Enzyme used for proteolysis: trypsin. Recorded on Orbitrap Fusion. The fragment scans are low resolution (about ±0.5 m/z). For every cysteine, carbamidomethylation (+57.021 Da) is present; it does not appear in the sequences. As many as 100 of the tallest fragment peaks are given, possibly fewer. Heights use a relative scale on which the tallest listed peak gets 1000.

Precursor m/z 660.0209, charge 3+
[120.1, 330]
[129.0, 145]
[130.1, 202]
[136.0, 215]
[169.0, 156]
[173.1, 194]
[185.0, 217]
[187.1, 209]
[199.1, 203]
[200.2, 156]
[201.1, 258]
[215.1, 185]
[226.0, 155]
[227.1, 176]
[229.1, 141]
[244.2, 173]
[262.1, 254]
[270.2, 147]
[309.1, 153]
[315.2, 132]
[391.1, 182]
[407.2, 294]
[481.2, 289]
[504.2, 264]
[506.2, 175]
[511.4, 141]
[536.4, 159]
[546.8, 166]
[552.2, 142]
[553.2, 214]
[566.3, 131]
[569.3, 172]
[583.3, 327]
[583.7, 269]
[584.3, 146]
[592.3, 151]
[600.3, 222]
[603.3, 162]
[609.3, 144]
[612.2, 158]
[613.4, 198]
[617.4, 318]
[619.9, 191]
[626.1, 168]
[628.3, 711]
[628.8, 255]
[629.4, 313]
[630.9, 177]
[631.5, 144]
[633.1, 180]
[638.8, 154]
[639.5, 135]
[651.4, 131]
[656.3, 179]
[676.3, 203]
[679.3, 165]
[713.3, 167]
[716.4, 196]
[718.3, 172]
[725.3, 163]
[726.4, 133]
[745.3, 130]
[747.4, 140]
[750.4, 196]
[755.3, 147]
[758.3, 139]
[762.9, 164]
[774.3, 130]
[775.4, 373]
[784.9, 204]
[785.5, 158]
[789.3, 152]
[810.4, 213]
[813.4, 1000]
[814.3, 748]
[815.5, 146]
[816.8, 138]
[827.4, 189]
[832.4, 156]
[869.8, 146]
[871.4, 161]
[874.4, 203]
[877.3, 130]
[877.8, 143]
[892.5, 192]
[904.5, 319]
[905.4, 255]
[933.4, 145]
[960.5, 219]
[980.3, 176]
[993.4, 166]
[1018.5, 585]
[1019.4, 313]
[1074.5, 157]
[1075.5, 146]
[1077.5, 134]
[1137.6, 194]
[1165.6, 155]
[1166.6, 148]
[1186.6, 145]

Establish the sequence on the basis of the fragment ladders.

The precursor at m/z 660.0209 with charge 3+ has a neutral mass of 1977.041 Da.

Take water plus a proton (19.018) as the start and read the y series from the C-terminus:
y2 262.1: +243.1 = a gap that fits D + K/Q, or E + N, or G + W, or R + S (order open)
y3 391.1: +129.0 = E
y4 504.2: +113.1 = L/I
y5 617.4: +113.2 = L/I
y6 716.4: +99.0 = V
y7 813.4: +97.0 = P
y8 960.5: +147.1 = F
y9 1074.5: +114.0 = N
What is left from the last y ion to MH+: 903.5 = residues not identified by this step

b-ion ladder, read starting at the N-terminus, from a single proton (1.007):
b2 270.2: +269.2 = a gap that fits L/I + R (order open)
b4 481.2: +211.0 = a gap that fits N + P (order open)
b5 628.3: +147.1 = F
b6 775.4: +147.1 = F
b7 904.5: +129.1 = E
b8 1018.5: +114.0 = N
b9 1165.6: +147.1 = F

Partial sequence: [gap 269.2][gap 211.0]FFENFPVLLE[gap 243.1]. Leu and Ile weigh the same, so both are written L.

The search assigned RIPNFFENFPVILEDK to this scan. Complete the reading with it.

269.2: RI, 269.185 by calculation
211.0: PN, 211.096 by calculation
243.1: DK, 243.122 by calculation
Peptide mass: 1977.036 Da (calculated).

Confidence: very high, 99%
Annotation:
262.1 y2
391.1 y3
504.2 y4
617.4 y5
716.4 y6
813.4 y7
960.5 y8
1074.5 y9
270.2 b2
481.2 b4
628.3 b5
775.4 b6
904.5 b7
1018.5 b8
1165.6 b9
583.3 b9(2+)
130.1 y1-NH3
758.3 b6-NH3
747.4 a6
129.0 a1 or y1-H2O
600.3 y5-NH3 or a5
120.1 F immonium
1019.4 b8 13C